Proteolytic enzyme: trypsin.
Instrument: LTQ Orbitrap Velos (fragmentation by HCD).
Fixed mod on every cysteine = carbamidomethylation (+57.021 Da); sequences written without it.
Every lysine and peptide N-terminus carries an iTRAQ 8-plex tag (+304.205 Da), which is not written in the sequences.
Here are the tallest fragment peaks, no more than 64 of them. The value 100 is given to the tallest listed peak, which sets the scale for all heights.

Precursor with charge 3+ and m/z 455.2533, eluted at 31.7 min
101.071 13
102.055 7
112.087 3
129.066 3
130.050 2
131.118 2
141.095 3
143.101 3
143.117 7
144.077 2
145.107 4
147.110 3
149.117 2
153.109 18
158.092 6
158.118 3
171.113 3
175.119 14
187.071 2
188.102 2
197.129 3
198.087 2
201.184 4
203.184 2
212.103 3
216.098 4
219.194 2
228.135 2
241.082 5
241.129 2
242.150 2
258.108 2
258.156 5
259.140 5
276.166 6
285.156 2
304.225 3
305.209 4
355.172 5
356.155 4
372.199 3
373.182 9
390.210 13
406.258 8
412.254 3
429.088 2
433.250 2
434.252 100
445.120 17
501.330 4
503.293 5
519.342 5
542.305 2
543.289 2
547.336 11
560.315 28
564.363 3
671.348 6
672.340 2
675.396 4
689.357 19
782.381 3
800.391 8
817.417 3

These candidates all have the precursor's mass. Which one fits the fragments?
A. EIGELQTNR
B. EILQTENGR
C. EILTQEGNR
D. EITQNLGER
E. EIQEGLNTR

The answer is E.

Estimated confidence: near certain, 99%
Annotation: [(101.071, "Imm-Q"), (102.055, "Imm-E"), (112.087, "Imm-R-NH3"), (143.117, "int(GL-CO)"), (158.092, "y1-NH3"), (171.113, "int(GL)"), (175.119, "y1"), (187.071, "int(EG)"), (188.102, "int(NT-CO)"), (198.087, "int(NT-H2O)"), (216.098, "int(NT)"), (228.135, "int(LN)"), (242.150, "int(IQ)"), (258.108, "int(QE)"), (258.156, "y2-H2O"), (259.140, "y2-NH3"), (276.166, "y2"), (285.156, "int(GLN)"), (305.209, "tag ion"), (372.199, "y3-H2O"), (373.182, "y3-NH3"), (390.210, "y3"), (406.258, "a1"), (434.252, "b1"), (503.293, "y4"), (519.342, "a2"), (542.305, "y5-H2O"), (543.289, "y5-NH3"), (547.336, "b2"), (560.315, "y5"), (671.348, "y6-H2O"), (672.340, "y6-H2O isotope"), (675.396, "b3"), (689.357, "y6"), (800.391, "y7-NH3"), (817.417, "y7")]